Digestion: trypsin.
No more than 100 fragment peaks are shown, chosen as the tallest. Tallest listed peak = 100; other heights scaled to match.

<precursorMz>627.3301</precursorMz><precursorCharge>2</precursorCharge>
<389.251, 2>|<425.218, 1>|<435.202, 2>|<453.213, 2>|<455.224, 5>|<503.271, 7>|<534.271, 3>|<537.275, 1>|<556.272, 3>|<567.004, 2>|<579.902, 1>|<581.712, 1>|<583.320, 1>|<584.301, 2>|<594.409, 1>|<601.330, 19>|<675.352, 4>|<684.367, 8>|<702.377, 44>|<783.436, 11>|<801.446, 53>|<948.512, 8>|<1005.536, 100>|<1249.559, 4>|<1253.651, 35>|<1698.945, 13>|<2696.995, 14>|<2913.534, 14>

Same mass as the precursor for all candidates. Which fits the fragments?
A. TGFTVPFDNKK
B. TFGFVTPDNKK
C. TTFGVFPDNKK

B - TFGFVTPDNKK.

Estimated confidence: 99%
Peaks accounted for:
1005.536,y9
801.446,y7
702.377,y6
1253.651,parent
601.330,y5
783.436,y7-H2O
684.367,y6-H2O
948.512,y8
503.271,y9(2+)
455.224,internal-PDNK
534.271,b5-H2O
389.251,y3
453.213,b4
584.301,y5-NH3
435.202,b4-H2O
425.218,a4
583.320,y5-H2O